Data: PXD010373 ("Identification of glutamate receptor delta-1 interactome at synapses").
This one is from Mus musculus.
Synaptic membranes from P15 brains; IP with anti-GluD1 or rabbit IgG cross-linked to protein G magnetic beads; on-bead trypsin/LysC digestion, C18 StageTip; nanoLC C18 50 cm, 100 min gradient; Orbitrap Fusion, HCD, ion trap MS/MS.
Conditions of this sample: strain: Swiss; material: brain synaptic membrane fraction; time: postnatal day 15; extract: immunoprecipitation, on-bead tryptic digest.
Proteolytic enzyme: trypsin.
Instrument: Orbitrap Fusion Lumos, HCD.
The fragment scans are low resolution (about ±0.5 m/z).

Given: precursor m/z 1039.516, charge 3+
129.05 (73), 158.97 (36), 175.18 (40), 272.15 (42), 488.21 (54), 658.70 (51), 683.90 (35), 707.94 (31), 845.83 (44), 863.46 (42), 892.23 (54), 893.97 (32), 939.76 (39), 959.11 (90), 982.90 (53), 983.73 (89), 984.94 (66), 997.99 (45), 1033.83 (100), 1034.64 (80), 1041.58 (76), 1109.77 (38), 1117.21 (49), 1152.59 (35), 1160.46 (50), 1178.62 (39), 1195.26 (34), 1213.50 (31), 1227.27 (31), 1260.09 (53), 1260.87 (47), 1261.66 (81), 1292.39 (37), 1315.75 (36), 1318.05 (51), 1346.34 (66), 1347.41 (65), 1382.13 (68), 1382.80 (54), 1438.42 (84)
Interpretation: KILAGDYEFDSPYWDDISQAAKDLVTR
Assignment confidence: highly likely, 90%
Could also be: n/a
Theoretical neutral mass: 3115.5138 Da
Explained intensity: 34%
Bond coverage: 10 of 26
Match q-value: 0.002
Observed mass: 3115.526 Da
Order not fixed by the main ion series: K1-I2, E8-D10, P12-D23, L24-T26
Interpreted peaks: 158.97 imm. W, 175.18 y1, 488.21 y4, 939.76 y16^2, 982.90 y17^2, 1033.83 precursor-H2O^3, 1152.59 b10, 1178.62 y20^2, 1260.09 y21^2, 1318.05 y22^2, 1346.34 y23^2, 1382.13 y24^2, 1438.42 y25^2